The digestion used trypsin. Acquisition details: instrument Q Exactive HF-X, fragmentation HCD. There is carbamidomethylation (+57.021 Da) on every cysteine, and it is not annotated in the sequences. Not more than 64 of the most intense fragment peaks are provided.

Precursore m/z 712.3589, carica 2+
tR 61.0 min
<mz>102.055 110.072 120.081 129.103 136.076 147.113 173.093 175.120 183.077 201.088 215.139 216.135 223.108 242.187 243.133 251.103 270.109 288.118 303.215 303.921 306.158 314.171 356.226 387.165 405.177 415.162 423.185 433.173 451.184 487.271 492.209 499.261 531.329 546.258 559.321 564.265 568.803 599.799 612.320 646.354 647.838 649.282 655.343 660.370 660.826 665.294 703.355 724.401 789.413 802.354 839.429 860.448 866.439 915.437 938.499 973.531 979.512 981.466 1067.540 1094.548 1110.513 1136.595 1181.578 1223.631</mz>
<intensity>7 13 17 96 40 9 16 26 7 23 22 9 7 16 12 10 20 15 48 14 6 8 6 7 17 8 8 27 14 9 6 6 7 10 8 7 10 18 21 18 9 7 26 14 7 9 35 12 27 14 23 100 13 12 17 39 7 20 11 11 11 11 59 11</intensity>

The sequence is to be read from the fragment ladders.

A precursor at m/z 712.3589 with charge 2+ means a neutral mass of 1422.703 Da.

y ions, from the C-terminus, starting at water plus a proton (19.018):
y1 175.120: +156.102 = R
y2 303.215: +128.095 = K
y4 531.329: +228.114 = perhaps D + L/I, or E + V (order unknown)
y5 660.370: +129.041 = E
y6 789.413: +129.043 = E
y7 860.448: +71.035 = A
y8 973.531: +113.083 = L/I
y9 1136.595: +163.064 = Y
y10 1223.631: +87.036 = S
From the final y ion to the whole peptide (MH+): 200.08 = perhaps A + E (order unknown)

Here is the b series, read from the N-terminus and starting from a proton (1.007):
b2 201.088: +200.081 = perhaps A + E (order unknown)
b3 288.118: +87.030 = S
b4 451.184: +163.066 = Y
b5 564.265: +113.081 = L/I

These singly charged ions give only part of the sequence: [200.081]SYLAEE[228.114]KR. Leu and Ile weigh the same, so both are written L.

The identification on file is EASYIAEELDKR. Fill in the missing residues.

EA accounts for the 200.081 gap (calc. 200.080).
LD accounts for the 228.114 gap (calc. 228.111).
Total: 1422.699 Da calculated, 1422.703 Da from the precursor.

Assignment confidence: 99%
Fragment ions: 860.45 [y(7)] | 303.22 [y(2)] | 136.08 [immonium Y] | 973.53 [y(8)] | 703.36 [parent-H2O 2+] | 433.17 [b(4)-H2O] | 789.41 [y(6)] | 175.12 [y(1)] | 201.09 [b(2)] | 215.14 [internal-EL-CO] | 612.32 [y(10) 2+] | 270.11 [b(3)-H2O] | 173.09 [a(2)] | 288.12 [b(3)] | 660.37 [y(5)] | 451.18 [b(4)] | 243.13 [internal-EL] | 1223.63 [y(10)] | 1136.60 [y(9)] | 251.10 [internal-SY] | 568.80 [y(9) 2+] | 546.26 [b(5)-H2O] | 487.27 [y(8) 2+] | 647.84 [y(11) 2+] | 314.17 [internal-IAE] | 102.06 [a(1)] | 223.11 [internal-SY-CO] | 183.08 [b(2)-H2O] | 564.27 [b(5)] | 531.33 [y(4)]